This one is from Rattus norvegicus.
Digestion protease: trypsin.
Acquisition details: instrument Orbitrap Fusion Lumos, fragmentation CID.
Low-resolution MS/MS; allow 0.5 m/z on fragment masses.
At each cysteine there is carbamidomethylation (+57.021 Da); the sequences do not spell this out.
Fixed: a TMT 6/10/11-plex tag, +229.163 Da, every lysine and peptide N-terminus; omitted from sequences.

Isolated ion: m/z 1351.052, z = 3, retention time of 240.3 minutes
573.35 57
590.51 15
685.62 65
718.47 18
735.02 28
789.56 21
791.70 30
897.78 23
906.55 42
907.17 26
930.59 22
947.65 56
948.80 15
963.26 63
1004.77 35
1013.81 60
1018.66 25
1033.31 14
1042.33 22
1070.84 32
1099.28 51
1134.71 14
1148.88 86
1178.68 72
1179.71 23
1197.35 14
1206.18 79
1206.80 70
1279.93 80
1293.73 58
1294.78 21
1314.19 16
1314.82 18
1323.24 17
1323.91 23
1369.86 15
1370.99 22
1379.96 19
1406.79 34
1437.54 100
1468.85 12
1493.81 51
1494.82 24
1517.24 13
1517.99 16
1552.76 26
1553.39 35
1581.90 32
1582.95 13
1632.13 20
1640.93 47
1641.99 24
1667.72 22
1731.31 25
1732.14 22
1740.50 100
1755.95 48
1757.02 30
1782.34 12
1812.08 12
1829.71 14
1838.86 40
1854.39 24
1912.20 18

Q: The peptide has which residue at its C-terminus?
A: Residue: lysine (K).

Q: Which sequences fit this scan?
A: DLDKPVQDVITELTGGGVDFSLDCAGTAQTLK (confidence 99%)

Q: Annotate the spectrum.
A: 573.35 b3, 590.51 y3, 685.62 b8(2+), 718.47 y4, 735.02 b9(2+), 789.56 y5, 791.70 b10(2+), 906.55 b12(2+), 930.59 b4, 947.65 y7, 948.80 y7 13C, 963.26 b13(2+), 1013.81 y18(2+) or b14(2+), 1018.66 y8, 1042.33 b15(2+), 1070.84 b16(2+), 1099.28 b17(2+), 1148.88 b18(2+), 1178.68 y9, 1179.71 y9 13C, 1197.35 b19-18(2+), 1206.18 b19(2+), 1279.93 b20(2+), 1293.73 y10, 1294.78 y10 13C, 1323.24 b21(2+), 1369.86 b8, 1370.99 b22-18(2+), 1379.96 b22(2+), 1406.79 y11, 1437.54 b23(2+), 1468.85 b9, 1493.81 y12, 1494.82 y12 13C, 1517.24 b24(2+), 1632.13 b27(2+), 1640.93 y13, 1641.99 y13 13C, 1667.72 b28(2+), 1755.95 y14, 1757.02 y14 13C, 1782.34 b30(2+), 1812.08 b12, 1829.71 b31-18(2+), 1838.86 b31(2+), 1854.39 y31(2+)

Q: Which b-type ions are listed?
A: b3, b4, b8, b9, b10, b12, b13, b15, b16, b17, b18, b19, b20, b21, b22, b23, b24, b27, b28, b30 and b31.

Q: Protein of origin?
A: All-trans-retinol dehydrogenase [NAD(+)] ADH4 (Adh4, Q64563), residues 250 to 281.

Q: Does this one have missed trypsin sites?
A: No missed cleavages.

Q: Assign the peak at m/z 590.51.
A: The peak at m/z 590.51 belongs to y3, i.e. the last 3 residues (TLK), charge 1+.